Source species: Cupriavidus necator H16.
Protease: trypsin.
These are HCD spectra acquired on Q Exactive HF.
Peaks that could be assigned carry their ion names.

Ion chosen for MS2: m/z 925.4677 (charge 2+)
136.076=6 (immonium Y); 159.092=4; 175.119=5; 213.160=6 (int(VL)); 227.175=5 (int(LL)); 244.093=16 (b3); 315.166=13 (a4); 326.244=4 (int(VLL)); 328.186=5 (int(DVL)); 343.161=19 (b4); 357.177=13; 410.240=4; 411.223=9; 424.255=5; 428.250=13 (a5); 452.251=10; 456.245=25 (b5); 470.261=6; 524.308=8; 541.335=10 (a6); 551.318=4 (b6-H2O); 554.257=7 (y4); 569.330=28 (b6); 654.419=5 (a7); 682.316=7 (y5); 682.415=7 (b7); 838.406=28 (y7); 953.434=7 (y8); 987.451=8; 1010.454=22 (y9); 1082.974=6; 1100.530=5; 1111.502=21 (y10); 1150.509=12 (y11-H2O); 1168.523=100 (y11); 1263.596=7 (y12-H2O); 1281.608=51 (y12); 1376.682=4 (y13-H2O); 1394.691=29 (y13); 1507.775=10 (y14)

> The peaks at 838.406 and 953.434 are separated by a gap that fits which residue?
With a residue mass of 115.027, aspartate (D) matches the gap of 115.028.

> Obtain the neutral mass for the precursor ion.
1848.921 Da, from (m/z − 1.00728) × 2.

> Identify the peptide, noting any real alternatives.
1. GADVLLLGTGDGVQRTDY (very high, 99%)

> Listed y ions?
y4, y5, y7, y8, y9, y10, y11, y12, y13 and y14.

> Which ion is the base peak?
The ion y11 gives the peak at m/z 1168.523; it corresponds to the last 11 residues (GTGDGVQRTDY), charge 1+.